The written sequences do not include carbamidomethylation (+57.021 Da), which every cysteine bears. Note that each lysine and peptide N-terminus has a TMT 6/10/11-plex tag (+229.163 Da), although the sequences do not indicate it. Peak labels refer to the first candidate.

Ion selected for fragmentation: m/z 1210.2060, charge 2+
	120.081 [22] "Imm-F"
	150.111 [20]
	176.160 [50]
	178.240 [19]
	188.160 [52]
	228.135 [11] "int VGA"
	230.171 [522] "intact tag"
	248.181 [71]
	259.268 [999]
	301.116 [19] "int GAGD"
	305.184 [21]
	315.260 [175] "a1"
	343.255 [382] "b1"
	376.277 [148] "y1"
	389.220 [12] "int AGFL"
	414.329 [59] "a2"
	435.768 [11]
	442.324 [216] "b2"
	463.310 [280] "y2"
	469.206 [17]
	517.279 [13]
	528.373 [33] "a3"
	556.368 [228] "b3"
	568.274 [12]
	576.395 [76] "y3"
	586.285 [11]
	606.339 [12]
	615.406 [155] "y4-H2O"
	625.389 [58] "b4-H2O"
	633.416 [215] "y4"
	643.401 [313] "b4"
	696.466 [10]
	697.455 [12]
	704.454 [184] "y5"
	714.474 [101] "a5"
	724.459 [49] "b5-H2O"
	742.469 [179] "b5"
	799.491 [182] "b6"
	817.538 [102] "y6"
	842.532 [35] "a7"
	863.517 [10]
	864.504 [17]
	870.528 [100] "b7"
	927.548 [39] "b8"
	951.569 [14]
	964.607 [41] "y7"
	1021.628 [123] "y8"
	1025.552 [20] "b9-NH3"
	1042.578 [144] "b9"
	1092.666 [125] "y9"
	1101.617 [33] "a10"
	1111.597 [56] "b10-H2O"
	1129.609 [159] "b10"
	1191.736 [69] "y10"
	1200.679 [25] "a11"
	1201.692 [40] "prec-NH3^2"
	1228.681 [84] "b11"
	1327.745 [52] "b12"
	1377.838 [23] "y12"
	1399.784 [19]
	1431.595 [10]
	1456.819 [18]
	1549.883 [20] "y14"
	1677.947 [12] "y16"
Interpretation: LVNSVGAGDSVVAGFLAGISK (firm, 99%)
Molecular formula: C103[13C]8H185N25[15N]2O32 | Precursor mass error: +3.6 ppm | Matched intensity: 78% | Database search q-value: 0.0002 | Protein match: 1-phosphofructokinase (fruK, O31714) | Protein's organism: Bacillus subtilis | Neutral mass: 2418.397 Da | Residues whose order the peaks leave open: none

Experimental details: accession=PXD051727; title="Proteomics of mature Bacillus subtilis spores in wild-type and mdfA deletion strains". Sample source (organism): Bacillus subtilis PY79. Protease used: trypsin. Spectra from Orbitrap Fusion.